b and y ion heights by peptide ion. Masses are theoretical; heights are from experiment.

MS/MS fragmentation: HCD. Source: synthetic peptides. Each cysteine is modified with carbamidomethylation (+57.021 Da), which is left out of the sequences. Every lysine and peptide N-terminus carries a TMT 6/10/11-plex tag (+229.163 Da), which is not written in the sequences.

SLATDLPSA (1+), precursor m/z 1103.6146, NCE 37
177.087	1	y2
274.140	5	y3
317.202	23	b1
430.286	22	b2
501.323	20	b3
602.371	9	b4
717.398	100	b5
830.482	8	b6

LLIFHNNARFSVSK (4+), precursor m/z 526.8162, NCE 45
343.254	84	b1
376.276	21	y1
427.279	2	b5^2+
456.338	100	b2
463.308	18	y2
484.300	3	b6^2+
512.311	3	y7^2+
562.376	4	y3
569.333	5	y8^2+
569.422	37	b3
626.354	14	y9^2+
649.408	8	y4
694.883	5	y10^2+
716.491	13	b4
768.418	4	y11^2+
796.477	7	y5

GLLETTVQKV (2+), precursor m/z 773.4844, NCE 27
287.192	6	b1
400.276	29	b2
475.344	18	y2
513.360	30	b3
603.403	24	y3
642.402	37	b4
702.471	11	y4
714.945	100	b9^2+
743.450	16	b5
803.519	18	y5
844.498	12	b6
904.567	29	y6
943.566	14	b7
1033.609	16	y7
1071.625	10	b8
1146.693	15	y8

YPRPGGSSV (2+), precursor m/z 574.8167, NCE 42
118.086	15	y1
205.118	39	y2
292.150	2	y3
372.224	1	b4^2+
393.234	100	b1
400.734	2	b5^2+
406.193	2	y5
429.245	6	b6^2+
472.761	7	b7^2+
503.246	72	y6
516.277	17	b8^2+
646.387	4	b3
659.347	2	y7
756.400	57	y8

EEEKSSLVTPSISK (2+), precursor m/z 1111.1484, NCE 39
359.213	21	b1
376.276	53	y1
463.308	66	y2
488.255	18	b2
576.392	13	y3
617.298	14	b3
631.356	17	b7^2+
663.424	8	y4
680.890	17	b8^2+
731.414	12	b9^2+
760.477	100	y5
803.003	8	y11^2+
823.456	8	b11^2+
861.524	43	y6
932.046	5	y13^2+
960.593	10	y7
974.556	24	b4
1061.588	11	b5
1073.677	4	y8
1148.620	17	b6
1247.741	8	y10
1261.704	23	b7
1360.772	23	b8
1461.820	12	b9

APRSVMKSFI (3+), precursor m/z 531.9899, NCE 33
132.102	24	y1
277.684	100	b3^2+
279.170	36	y2
301.207	74	b1
321.200	45	b4^2+
366.202	14	y3
370.734	10	b5^2+
427.754	9	y5^2+
436.255	12	b6^2+
614.884	12	b7^2+
641.393	16	b4
647.381	100	y9^2+
854.501	60	y5
953.569	16	y6
1040.601	17	y7

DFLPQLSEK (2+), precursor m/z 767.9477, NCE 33
345.197	26	b1
376.276	20	y1
465.777	5	y6^2+
492.266	50	b2
505.318	7	y2
592.350	19	y3
605.350	74	b3
702.402	3	b4
705.434	14	y4
830.461	10	b5
833.493	5	y5
930.546	100	y6
943.545	7	b6
1030.577	3	b7
1043.630	11	y7
1159.620	5	b8
1190.698	11	y8

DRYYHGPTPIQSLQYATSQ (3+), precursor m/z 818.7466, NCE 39
147.076	100	y1
234.108	73	y2
251.153	3	b2^2+
335.156	6	y3
345.197	27	b1
406.193	2	y4
414.216	2	b4^2+
482.746	22	b5^2+
501.298	9	b2
511.256	60	b6^2+
559.783	21	b7^2+
610.307	88	b8^2+
658.833	16	b9^2+
664.362	5	b3
715.375	70	b10^2+
779.404	50	b11^2+
810.399	12	y7
814.407	39	y15^2+
822.920	19	b12^2+
827.425	8	b4
879.462	9	b13^2+
943.492	14	b14^2+
964.484	20	b5
1021.505	12	b6
1219.606	6	b8
1429.743	2	b10

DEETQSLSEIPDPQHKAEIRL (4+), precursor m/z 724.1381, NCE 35
288.203	4	y2
345.197	5	b1
401.287	11	y3
440.936	6	y9^3+
474.240	8	b2
479.279	1	y10^3+
479.816	2	y6^2+
511.630	4	y11^3+
530.330	1	y4
548.345	7	y7^2+
601.367	3	y5
603.282	21	b3
612.375	2	y8^2+
660.901	100	y9^2+
704.330	13	b4
718.415	3	y10^2+
766.941	33	y11^2+
823.483	4	y12^2+
832.389	11	b5
888.004	2	y13^2+
919.421	10	b6
931.520	7	y14^2+
1031.578	1	y16^2+
1032.505	2	b7
1095.684	1	y7
1119.537	1	b8
1248.579	3	b9
1320.795	2	y9
1532.875	1	y11

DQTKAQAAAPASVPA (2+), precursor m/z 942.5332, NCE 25
187.108	26	y2
286.176	2	y3
345.197	4	b1
541.298	11	y6
601.351	5	b7^2+
612.335	2	y7
636.869	12	b8^2+
672.388	54	b9^2+
720.914	4	b10^2+
756.433	18	b11^2+
799.949	52	b12^2+
849.483	100	b13^2+
1002.598	1	b5
1130.657	1	b6
1201.694	2	b7
1272.731	4	b8
1343.768	14	b9
1697.959	2	b13

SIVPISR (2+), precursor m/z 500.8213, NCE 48
175.119	56	y1
262.151	10	y2
317.202	54	b1
430.286	96	b2
472.288	30	y4
529.355	100	b3
571.356	6	y5
626.407	2	b4
684.440	5	y6
739.492	2	b5